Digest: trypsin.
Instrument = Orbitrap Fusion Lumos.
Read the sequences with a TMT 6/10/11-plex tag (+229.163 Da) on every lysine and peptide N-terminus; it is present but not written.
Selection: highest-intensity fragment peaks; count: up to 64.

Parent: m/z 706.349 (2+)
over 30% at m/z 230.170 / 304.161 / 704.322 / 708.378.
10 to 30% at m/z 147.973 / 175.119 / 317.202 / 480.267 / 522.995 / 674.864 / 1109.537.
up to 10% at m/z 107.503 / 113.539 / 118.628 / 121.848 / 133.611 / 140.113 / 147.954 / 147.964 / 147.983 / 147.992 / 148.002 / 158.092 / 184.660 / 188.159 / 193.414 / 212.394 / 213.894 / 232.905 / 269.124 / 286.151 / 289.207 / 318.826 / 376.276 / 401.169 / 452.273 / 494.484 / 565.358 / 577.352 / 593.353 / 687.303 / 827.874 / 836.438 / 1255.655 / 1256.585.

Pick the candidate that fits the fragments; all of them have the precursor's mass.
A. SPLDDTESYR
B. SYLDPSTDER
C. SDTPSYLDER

The answer is B.

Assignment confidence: very high, 99%
Peak assignments:
| m/z | ion |
|---|---|
| 158.092 | y1-17 |
| 175.119 | y1 |
| 230.170 | whole tag |
| 286.151 | y2-18 |
| 289.207 | a1 |
| 304.161 | y2 |
| 317.202 | b1 |
| 401.169 | y7-18^2 |
| 452.273 | a2 |
| 480.267 | b2 |
| 565.358 | a3 |
| 593.353 | b3 |
| 704.322 | y6 |
| 708.378 | b4 |